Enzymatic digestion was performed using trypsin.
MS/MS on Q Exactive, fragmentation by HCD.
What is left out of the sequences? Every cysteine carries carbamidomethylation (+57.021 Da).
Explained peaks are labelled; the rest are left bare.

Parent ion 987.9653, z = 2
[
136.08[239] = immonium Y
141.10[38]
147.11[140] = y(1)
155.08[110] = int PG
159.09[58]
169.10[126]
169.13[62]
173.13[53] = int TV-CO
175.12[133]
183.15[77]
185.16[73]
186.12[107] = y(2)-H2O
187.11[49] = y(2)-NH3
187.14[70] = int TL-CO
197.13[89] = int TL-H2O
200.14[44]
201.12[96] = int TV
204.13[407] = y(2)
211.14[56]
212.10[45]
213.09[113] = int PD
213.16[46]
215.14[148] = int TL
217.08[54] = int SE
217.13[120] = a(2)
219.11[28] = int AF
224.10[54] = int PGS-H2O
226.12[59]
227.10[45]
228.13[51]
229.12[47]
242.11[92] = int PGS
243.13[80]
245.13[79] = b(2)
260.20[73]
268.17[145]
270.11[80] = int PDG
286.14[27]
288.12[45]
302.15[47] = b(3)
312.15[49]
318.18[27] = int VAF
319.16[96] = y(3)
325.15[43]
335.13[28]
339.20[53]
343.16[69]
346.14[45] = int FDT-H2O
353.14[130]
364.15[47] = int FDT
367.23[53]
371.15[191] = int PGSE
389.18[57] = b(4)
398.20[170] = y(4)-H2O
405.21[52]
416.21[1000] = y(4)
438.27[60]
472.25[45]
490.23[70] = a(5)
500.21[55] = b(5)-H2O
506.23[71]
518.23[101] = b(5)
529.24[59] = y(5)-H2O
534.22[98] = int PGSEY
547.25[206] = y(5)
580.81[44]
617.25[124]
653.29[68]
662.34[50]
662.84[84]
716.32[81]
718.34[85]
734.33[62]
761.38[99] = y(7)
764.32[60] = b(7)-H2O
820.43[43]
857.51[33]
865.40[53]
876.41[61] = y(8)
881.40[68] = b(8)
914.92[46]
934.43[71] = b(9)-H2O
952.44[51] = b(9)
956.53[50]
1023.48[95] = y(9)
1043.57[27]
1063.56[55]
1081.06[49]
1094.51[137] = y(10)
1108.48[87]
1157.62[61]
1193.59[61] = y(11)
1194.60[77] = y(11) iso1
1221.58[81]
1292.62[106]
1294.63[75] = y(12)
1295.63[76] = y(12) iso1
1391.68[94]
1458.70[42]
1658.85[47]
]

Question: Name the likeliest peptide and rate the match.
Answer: FPGSEYTVAFDTLMPDGK (0.99)